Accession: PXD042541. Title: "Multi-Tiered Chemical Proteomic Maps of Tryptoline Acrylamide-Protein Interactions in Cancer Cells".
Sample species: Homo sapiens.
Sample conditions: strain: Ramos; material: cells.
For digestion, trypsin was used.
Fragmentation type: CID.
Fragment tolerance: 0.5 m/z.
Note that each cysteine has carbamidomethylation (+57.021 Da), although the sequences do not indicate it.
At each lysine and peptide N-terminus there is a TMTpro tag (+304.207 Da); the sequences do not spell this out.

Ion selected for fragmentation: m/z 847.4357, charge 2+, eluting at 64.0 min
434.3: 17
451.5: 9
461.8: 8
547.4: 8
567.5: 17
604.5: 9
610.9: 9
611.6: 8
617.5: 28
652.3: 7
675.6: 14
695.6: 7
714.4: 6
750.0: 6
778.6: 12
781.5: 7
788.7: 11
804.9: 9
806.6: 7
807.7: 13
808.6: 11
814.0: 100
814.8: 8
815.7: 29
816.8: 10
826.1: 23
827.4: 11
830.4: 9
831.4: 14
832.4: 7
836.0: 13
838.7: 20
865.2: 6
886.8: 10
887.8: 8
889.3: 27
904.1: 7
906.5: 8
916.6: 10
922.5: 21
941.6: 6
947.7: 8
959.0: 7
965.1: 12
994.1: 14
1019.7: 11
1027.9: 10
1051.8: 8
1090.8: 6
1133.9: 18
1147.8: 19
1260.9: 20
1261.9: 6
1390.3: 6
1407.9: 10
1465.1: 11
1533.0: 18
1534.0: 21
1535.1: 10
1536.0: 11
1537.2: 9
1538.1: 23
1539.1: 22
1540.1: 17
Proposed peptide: ELGALQQCWER, probability 0.99
Modifications: only the fixed ones; Elemental formula: C67[13C]7H117N19[15N]2O22S; Mass error: -0.6 ppm; Share of listed intensity explained: 21%; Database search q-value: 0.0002; Protein's organism: Homo sapiens; Measured neutral mass: 1692.857 Da
Peak identities:
434.3: 17 b1
451.5: 9 none
461.8: 8 none
547.4: 8 b2
567.5: 17 none
604.5: 9 b3
610.9: 9 none
611.6: 8 none
617.5: 28 none
652.3: 7 none
675.6: 14 b4
695.6: 7 none
714.4: 6 none
750.0: 6 none
778.6: 12 y5
781.5: 7 none
788.7: 11 b5
804.9: 9 none
806.6: 7 none
807.7: 13 none
808.6: 11 none
814.0: 100 none
814.8: 8 none
815.7: 29 none
816.8: 10 none
826.1: 23 none
827.4: 11 none
830.4: 9 none
831.4: 14 none
832.4: 7 none
836.0: 13 none
838.7: 20 p-18^2
865.2: 6 none
886.8: 10 none
887.8: 8 none
889.3: 27 none
904.1: 7 none
906.5: 8 y6
916.6: 10 b6
922.5: 21 none
941.6: 6 none
947.7: 8 none
959.0: 7 none
965.1: 12 none
994.1: 14 none
1019.7: 11 y7
1027.9: 10 b7-17
1051.8: 8 none
1090.8: 6 y8
1133.9: 18 none
1147.8: 19 y9
1260.9: 20 y10
1261.9: 6 y10 M+1
1390.3: 6 none
1407.9: 10 none
1465.1: 11 none
1533.0: 18 none
1534.0: 21 none
1535.1: 10 none
1536.0: 11 none
1537.2: 9 none
1538.1: 23 none
1539.1: 22 none
1540.1: 17 none